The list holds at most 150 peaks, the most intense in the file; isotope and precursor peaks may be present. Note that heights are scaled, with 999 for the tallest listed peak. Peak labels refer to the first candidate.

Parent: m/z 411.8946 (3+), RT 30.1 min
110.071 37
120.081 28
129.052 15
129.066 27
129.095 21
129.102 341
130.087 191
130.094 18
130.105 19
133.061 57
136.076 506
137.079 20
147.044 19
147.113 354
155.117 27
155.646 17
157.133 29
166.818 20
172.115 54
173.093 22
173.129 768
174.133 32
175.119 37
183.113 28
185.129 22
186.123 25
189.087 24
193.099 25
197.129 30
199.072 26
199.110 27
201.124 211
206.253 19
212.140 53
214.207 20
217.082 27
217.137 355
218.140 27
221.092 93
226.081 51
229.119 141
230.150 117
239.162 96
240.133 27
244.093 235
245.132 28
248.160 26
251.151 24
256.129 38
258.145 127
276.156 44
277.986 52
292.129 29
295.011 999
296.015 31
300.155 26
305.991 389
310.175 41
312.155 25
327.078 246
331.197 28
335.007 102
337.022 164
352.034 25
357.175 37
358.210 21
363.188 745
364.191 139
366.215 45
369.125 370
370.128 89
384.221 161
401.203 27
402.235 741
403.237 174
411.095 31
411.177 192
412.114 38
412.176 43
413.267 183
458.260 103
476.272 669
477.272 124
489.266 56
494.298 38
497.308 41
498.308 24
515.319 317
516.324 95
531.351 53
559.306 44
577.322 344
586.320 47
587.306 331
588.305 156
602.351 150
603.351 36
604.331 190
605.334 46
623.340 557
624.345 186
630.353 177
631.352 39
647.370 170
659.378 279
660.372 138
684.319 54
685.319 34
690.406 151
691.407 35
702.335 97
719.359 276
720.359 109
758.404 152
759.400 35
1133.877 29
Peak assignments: 147.113 y1+ | 276.156 y2+ | 363.188 y3+ | 476.272 y4+ | 604.331 y5+ | 719.359 y6+ | 230.150 b2+ | 331.197 b3+ | 402.235 b4+ | 515.319 b5+ | 758.404 b7+ | 129.102 y1-H2O+ | 130.087 y1-NH3+ | 258.145 y2-H2O+ | 173.093 y3-H2O++ | 458.260 y4-H2O+ | 586.320 y5-H2O+ | 587.306 y5-NH3+ | 702.335 y6-NH3+ | 212.140 b2-H2O+ | 384.221 b4-H2O+ | 497.308 b5-H2O+ | 300.155 int(ALD) | 357.175 int(LDQ) | 401.203 int(TALD) | 130.105 y1-H2O+ 13C | 364.191 y3+ 13C | 403.237 b4+ 13C | 477.272 y4+ 13C | 498.308 b5-H2O+ 13C | 516.324 b5+ 13C | 588.305 y5-NH3+ 13C | 605.334 y5+ 13C | 720.359 y6+ 13C
Putative peptide: KTTALDQLSEK
Match probability: 0.99
Next best: n/a
Modified residues: none; Calculated mass: 1232.6612 Da; Mass error: +0.6 ppm; Share of listed intensity explained: 40%; Cleavages seen: 9 of 10; Protein match: Centromere protein F (CENPF, P49454); Position in protein: 1973-1983

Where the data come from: In terms of species, the sample is from Homo sapiens. Proteins were cut into peptides with trypsin. Dissociation method: HCD.